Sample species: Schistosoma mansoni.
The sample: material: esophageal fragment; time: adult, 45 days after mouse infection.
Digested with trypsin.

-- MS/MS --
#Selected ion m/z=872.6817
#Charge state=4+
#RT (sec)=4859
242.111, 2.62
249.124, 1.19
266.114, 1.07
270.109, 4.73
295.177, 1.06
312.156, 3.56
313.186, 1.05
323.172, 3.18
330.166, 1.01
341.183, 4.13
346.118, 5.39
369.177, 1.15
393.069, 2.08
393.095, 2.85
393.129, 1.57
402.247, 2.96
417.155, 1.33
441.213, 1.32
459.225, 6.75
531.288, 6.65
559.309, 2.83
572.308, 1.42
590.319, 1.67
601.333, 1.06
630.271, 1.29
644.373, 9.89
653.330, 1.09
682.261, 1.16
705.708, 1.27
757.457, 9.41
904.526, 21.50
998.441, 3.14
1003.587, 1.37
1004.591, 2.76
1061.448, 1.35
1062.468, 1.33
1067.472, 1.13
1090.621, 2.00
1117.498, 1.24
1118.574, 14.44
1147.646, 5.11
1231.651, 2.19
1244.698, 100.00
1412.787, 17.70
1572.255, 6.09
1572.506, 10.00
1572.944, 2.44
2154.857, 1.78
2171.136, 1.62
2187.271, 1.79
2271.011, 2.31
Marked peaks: y11 (1244.698), y7 (904.526), y13 (1412.787), y5 (644.373), y6 (757.457), b4-H2O (459.225), y4 (531.288), int NAC[+57.0215] (346.118), y10 (1147.646), int GPD (270.109), int PGSV (341.183), b3-H2O (312.156), int PAPG (323.172), y3 (402.247), int PGS (242.111), y9 (1090.621), b5 (590.319), b5-H2O (572.308), y8 (1003.587), int NAC[+57.0215]A (417.155), b10-H2O (1117.498), int TF (249.124), int VGPD (369.177), int PGSVFL (601.333), int VVN (313.186), b3 (330.166)
Candidate sequences:
#1 EVTFLNDC[+57.0215]VGPDVVNAC[+57.0215]ANPAPGSVFLLENLR, probability 90%
Modified residues: carbamidomethylation on C8 and carbamidomethylation on C17
Theoretical neutral mass: 3486.6912 Da
Precursor error: +1.9 ppm
Matched intensity: 76%
Precursor neutral mass: 3486.698 Da
Residues whose order the peaks leave open: E1-T3, F4-L5, N6-N19, P20-A21, N30-R32